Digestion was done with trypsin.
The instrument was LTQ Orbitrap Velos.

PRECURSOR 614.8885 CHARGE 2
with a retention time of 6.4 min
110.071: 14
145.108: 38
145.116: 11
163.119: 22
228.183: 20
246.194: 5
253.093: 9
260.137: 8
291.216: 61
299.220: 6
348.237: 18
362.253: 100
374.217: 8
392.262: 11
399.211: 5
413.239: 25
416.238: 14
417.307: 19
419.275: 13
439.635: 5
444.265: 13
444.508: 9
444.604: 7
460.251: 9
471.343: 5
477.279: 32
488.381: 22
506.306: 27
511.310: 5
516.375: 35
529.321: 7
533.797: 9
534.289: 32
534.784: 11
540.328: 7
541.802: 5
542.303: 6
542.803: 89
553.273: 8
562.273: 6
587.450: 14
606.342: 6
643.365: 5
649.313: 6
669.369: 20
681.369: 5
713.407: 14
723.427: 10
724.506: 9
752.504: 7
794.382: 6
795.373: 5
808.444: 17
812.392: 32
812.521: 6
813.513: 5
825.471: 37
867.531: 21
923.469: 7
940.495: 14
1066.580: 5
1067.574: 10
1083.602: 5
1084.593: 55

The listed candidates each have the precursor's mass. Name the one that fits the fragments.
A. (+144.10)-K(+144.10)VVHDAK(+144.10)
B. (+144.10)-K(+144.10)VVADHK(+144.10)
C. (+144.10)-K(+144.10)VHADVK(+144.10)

Selected: A, (+144.10)-K(+144.10)VVHDAK(+144.10).

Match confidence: 95%
Fragment assignments: y1 +K(+144.10) (291.22) | y2 +A (362.25) | y3 +D (477.28) | y5 +VH (713.41) | b1 +(+144.10)-K(+144.10) (417.31) | b2 +V (516.38) | b4 +VH (752.50) | b5 +D (867.53) | y3-NH3 (460.25) | a2 (488.38) | a3 (587.45) | a4 (724.51) | Imm-H (110.07)